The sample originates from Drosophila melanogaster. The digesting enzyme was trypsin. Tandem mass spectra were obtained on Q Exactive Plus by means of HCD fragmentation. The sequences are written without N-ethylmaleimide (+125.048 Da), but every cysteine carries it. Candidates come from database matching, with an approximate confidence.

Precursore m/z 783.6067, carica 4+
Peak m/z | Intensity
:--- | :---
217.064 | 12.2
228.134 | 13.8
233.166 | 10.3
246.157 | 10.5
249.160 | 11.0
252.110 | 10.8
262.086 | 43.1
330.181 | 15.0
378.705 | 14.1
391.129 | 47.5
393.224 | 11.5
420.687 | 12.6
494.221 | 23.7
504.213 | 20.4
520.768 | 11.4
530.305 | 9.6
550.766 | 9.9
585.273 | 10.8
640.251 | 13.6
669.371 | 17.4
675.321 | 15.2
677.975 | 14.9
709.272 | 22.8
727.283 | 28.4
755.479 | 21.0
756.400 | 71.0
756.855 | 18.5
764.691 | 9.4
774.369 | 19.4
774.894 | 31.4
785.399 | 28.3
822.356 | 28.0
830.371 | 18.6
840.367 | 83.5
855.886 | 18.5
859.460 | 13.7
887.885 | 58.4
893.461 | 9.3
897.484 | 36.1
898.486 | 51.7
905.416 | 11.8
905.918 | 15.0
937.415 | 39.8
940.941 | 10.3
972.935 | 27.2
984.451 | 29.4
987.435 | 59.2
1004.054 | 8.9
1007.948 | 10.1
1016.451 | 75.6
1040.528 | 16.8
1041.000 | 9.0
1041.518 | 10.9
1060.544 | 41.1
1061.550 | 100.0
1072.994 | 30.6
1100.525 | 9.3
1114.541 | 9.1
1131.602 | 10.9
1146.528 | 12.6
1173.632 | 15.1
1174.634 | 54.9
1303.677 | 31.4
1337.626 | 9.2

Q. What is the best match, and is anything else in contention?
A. {"HNQMESIFLSAVDM(ox)YGHDFHPENLQR": 0.99}

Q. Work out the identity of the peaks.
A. y4 at 530.31, y5++ +E at 330.18, y6 +P at 756.40, y6++ at 378.71, y7 +H at 893.46, y8 +F at 1040.53, y8++ at 520.77, y11++ +GHD at 675.32, y12++ +Y at 756.86, y13++ +M(ox) at 830.37, y14++ +D at 887.89, y15++ +V at 937.42, y16++ +A at 972.94, y17++ +S at 1016.45, y17+++ at 677.98, y18++ +L at 1072.99, y19++ +F at 1146.53, y19+++ at 764.69, b2 +HN at 252.11, b5 +QME at 640.25, b6 +S at 727.28, b7 +I at 840.37, b7++ at 420.69, b8 +F at 987.44, b8++ at 494.22, b9 +L at 1100.53, b9++ at 550.77, y14-CH4SO++ at 855.89, y15-CH4SO++ at 905.42, y16-CH4SO++ at 940.94, y17-CH4SO++ at 984.45, y17-NH3++ at 1007.95, y18-CH4SO++ at 1041.00, b6-H2O at 709.27, b7-H2O at 822.36, b10-H2O++ at 585.27, internal NL at 228.13, y15-CH4SO++ iso1 at 905.92

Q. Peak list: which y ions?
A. y4, y5, y6, y7, y8, y11, y12, y13, y14, y15, y16, y17, y18 and y19.